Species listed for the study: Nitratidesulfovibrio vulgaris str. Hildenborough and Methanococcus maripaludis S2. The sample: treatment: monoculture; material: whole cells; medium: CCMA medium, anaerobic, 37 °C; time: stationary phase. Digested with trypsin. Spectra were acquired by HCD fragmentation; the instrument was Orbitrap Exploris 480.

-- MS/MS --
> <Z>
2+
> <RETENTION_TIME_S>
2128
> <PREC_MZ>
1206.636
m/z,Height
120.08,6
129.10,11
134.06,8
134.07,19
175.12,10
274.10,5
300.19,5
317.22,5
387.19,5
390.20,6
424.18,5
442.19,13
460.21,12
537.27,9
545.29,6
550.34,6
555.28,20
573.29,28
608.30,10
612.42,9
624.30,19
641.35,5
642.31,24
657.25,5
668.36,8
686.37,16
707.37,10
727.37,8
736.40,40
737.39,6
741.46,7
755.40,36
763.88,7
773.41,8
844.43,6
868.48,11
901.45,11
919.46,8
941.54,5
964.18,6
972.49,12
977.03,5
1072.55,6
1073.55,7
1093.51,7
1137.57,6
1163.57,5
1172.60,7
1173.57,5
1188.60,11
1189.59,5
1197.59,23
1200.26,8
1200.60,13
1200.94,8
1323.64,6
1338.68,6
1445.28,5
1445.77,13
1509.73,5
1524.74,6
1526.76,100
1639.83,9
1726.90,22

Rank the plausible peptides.
TGDSVLISIPEQSIAGHVAFGEGK
Match confidence: highly likely

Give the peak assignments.
390.20 y4 | 537.27 y5 +F | 608.30 y6 +A | 707.37 y7 +V | 844.43 y8 +H | 901.45 y9 +G | 972.49 y10 +A | 1172.60 y12 +SI | 1526.76 y15 +PEQ | 763.88 y15++ | 1639.83 y16 +I | 977.03 y19++ +LIS | 274.10 b3 +TGD | 460.21 b5 +SV | 573.29 b6 +L | 686.37 b7 +I | 773.41 b8 +S | 129.10 y1-H2O | 1509.73 y15-NH3 | 442.19 b5-H2O | 555.28 b6-H2O | 668.36 b7-H2O | 755.40 b8-H2O | 868.48 b9-H2O | 545.29 a6 | 300.19 internal SVL | 120.08 imm F